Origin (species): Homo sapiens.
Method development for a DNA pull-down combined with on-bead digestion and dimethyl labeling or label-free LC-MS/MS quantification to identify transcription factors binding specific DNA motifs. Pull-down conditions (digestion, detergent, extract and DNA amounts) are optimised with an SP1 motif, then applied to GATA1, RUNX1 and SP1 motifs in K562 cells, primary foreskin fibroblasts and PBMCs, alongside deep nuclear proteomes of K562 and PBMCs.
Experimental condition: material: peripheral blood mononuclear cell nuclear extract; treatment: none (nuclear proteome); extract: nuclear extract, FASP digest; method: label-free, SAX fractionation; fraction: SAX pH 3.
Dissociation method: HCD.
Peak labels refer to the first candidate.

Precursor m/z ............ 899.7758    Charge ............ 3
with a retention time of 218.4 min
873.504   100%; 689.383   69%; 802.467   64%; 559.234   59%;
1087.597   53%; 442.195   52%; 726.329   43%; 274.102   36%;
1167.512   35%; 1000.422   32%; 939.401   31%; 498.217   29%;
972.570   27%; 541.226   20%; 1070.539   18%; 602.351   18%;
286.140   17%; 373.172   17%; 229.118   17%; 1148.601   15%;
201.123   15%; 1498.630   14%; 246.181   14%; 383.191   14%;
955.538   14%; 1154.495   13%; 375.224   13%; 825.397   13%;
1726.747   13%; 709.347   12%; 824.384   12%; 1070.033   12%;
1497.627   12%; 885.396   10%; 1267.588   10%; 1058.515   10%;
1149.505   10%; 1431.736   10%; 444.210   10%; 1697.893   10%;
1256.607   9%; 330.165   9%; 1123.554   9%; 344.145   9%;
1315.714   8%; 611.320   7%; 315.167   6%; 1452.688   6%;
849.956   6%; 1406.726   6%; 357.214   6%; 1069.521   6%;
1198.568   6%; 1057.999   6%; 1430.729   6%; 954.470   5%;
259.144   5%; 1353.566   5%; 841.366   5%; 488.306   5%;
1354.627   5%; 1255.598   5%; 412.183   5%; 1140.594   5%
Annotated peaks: y8 at 873.50, y6 at 689.38, y7 at 802.47, b6 at 559.23, y10 at 1087.60, internal PAGTD at 442.20, b3 at 274.10, b11 at 1000.42, internal PGLDD at 498.22, y9 at 972.57, b6-18 at 541.23, y5 at 602.35, internal GEV at 286.14, b4 at 373.17, internal EV at 229.12, internal LS at 201.12, b16 isotope at 1498.63, y2 at 246.18, internal VGEP at 383.19, y9-17 at 955.54, b13 at 1154.50, y3 at 375.22, b16 at 1497.63, b10 at 885.40, b14 at 1267.59, internal SNLE at 444.21, y16 at 1697.89, internal LDD at 344.15, y12 at 1315.71, internal LSN at 315.17, y3-18 at 357.21, y13 at 1430.73, y4 at 488.31, b5-18 at 412.18
Ranked matches: {"SGEVGEPAGTDPGLDDLDVALSNLEVK": "99%"}
PTMs: none | Elemental formula: C114H185N29O46 | Calculated mass: 2696.3028 Da | Mass error: +1.0 ppm | Intensity explained: 70% | Bonds covered: 18 of 26 | Protein match: Fermitin family homolog 3 (FERMT3, Q86UX7) | Residues: 307-333 | Protein's organism: Homo sapiens | Observed mass: 2696.306 Da